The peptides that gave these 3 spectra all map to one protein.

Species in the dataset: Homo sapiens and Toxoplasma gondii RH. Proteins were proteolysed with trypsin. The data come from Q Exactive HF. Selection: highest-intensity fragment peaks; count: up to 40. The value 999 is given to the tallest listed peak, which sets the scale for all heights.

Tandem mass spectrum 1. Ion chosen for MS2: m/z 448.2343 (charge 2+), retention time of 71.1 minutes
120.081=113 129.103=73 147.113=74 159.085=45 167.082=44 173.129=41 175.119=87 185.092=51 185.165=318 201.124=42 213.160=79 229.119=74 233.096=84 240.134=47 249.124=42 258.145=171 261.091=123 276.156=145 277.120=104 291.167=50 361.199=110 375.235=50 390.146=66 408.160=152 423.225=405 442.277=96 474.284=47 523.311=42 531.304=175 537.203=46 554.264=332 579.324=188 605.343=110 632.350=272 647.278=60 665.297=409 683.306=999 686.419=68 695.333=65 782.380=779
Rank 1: LVEMFEK, 99%
Interpreted peaks: 120.081 [imm(F)] | 129.103 [y1-H2O+] | 147.113 [y1+] | 185.165 [a2+] | 201.124 [VE-CO internal] | 213.160 [b2+] | 229.119 [VE internal] | 233.096 [EM-CO internal] | 249.124 [FE-CO internal] | 258.145 [y2-H2O+] | 261.091 [EM internal] | 276.156 [y2+] | 277.120 [FE internal] | 390.146 [EMF-H2O internal] | 408.160 [EMF internal] | 423.225 [y3+] | 537.203 [EMFE internal] | 554.264 [y4+] | 665.297 [y5-H2O+] | 683.306 [y5+] | 782.380 [y6+]

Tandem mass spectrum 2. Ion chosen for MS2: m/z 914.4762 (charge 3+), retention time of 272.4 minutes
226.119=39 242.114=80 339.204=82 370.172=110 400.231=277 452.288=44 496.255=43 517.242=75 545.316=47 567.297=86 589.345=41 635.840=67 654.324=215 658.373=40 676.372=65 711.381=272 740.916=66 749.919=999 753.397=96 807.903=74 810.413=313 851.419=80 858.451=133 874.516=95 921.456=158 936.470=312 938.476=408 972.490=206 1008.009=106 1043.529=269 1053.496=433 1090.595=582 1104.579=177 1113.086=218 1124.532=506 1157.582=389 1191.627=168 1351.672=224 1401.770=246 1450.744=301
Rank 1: (ac)-AQQFPIQLHSVVNLADQGVSASSFR, 99%
Interpreted peaks: 242.114 [b2+] | 339.204 [PIQ internal] | 370.172 [b3+] | 452.288 [PIQL internal] | 496.255 [y4+] | 517.242 [b4+] | 567.297 [y5+] | 589.345 [PIQLH internal] | 654.324 [y6+] | 753.397 [y7+] | 810.413 [y8+] | 921.456 [y9-NH3+] | 938.476 [y9+] | 1008.009 [y19++] | 1053.496 [y10+] | 1104.579 [y21-NH3++] | 1113.086 [y21++] | 1124.532 [y11+] | 1351.672 [y13+] | 1450.744 [y14+]
Likely also present: M(ox)YSYVTEELPQLINANFPVDPQR/3 at m/z 914.12, with 400.231 [y3+] | 711.381 [y6+] | 858.451 [y7+] | 972.490 [y8+] | 1043.529 [y9+]

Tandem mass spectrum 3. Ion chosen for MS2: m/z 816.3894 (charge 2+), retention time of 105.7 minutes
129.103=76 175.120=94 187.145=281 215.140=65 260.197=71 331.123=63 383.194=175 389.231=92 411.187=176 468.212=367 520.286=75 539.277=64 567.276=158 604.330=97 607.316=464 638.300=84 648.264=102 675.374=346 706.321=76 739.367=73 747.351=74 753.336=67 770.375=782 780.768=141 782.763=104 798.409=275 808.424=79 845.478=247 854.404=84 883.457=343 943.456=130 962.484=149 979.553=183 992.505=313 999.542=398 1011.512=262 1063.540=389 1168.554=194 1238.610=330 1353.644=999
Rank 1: TIDGSM(ox)QLYSMELK, 99%
Interpreted peaks: 129.103 [y1-H2O+] | 187.145 [a2+] | 215.140 [b2+] | 260.197 [y2+] | 520.286 [y4+] | 607.316 [y5+] | 753.336 [y6-NH3+] | 770.375 [y6+] | 883.457 [y7+] | 1011.512 [y8+] | 1238.610 [y11-CH4SO+] | 1353.644 [y12-CH4SO+]

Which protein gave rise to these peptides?
Clathrin heavy chain (BN1205_084360, B9PTE8, Toxoplasma gondii).